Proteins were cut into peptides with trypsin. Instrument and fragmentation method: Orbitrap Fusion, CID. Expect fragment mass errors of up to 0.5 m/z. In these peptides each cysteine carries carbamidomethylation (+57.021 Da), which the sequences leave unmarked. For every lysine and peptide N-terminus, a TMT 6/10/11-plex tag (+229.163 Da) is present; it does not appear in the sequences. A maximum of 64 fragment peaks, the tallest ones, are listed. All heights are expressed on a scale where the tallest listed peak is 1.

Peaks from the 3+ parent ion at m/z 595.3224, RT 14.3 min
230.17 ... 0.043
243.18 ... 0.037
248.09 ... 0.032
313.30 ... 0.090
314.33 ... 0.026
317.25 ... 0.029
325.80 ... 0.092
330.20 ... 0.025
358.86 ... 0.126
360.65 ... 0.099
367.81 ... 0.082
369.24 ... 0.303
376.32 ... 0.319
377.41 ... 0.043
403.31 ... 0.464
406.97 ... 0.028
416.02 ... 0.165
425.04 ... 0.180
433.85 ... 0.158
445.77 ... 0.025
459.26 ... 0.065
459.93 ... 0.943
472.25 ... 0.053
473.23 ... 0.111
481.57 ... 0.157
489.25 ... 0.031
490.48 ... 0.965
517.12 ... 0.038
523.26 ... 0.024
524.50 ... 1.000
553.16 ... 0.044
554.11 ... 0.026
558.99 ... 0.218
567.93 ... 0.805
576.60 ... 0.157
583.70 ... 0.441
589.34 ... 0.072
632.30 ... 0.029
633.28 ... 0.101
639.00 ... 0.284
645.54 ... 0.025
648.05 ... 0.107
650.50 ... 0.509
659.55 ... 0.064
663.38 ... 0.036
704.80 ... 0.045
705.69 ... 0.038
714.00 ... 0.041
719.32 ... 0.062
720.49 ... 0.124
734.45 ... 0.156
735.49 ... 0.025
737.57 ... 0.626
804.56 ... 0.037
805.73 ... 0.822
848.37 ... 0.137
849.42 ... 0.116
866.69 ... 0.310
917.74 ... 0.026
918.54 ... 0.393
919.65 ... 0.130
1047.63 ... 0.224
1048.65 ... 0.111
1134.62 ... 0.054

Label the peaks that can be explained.
* 325.80 = y3++
* 367.81 = b5++
* 369.24 = y4++
* 376.32 = y1+
* 377.41 = y1+ M+1
* 403.31 = b6++
* 433.85 = y5++
* 459.93 = b7++
* 481.57 = y6-H2O++
* 490.48 = y2+
* 524.50 = b8++
* 558.99 = b9-H2O++
* 567.93 = b9++
* 576.60 = b3+
* 639.00 = b10-H2O++
* 645.54 = b4-H2O+
* 648.05 = b10++
* 650.50 = y3+
* 663.38 = b4+
* 714.00 = y11++
* 720.49 = y4-NH3+
* 734.45 = b5+
* 735.49 = b5+ M+1
* 737.57 = y4+
* 805.73 = b6+
* 866.69 = y5+
* 918.54 = b7+
* 919.65 = b7+ M+1
* 1047.63 = b8+
* 1048.65 = b8+ M+1
* 1134.62 = b9+

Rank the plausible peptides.
QAFSAAIESCNK
Match probability: 90%